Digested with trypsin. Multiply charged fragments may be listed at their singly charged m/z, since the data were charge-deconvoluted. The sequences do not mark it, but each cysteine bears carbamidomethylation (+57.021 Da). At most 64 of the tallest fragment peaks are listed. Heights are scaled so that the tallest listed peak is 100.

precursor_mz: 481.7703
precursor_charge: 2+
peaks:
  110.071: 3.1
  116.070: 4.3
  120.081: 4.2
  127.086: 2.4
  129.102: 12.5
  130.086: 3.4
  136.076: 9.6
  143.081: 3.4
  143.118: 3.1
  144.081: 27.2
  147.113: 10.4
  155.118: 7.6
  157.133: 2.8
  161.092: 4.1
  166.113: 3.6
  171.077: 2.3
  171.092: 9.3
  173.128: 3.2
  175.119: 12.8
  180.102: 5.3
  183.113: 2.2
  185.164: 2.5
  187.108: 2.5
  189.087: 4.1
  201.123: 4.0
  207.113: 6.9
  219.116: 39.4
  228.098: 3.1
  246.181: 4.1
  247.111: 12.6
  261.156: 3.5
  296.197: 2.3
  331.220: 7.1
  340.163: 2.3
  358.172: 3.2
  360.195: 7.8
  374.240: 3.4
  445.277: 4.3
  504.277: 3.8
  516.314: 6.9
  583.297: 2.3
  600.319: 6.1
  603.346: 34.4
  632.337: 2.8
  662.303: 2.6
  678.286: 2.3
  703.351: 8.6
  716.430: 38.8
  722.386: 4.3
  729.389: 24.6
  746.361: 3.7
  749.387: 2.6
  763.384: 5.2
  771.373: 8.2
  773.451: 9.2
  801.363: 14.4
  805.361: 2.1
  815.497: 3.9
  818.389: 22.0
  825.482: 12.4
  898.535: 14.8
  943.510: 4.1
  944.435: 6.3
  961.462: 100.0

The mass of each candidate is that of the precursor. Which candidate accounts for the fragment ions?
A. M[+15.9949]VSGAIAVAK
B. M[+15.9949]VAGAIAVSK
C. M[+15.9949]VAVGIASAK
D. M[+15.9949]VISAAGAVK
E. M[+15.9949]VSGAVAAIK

D, peptide M[+15.9949]VISAAGAVK. Matches among the b and y ions: 4 for A, 5 for B, 4 for C, 10 for D and 5 for E.

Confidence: 99%
Peaks accounted for: 129.102 [y1-H2O] | 130.086 [y1-NH3] | 147.113 [y1] | 183.113 [b2-CH4SO] | 219.116 [a2] | 246.181 [y2] | 247.111 [b2] | 296.197 [b3-CH4SO] | 360.195 [b3] | 374.240 [y4] | 445.277 [y5] | 516.314 [y6] | 603.346 [y7] | 716.430 [y8] | 815.497 [y9]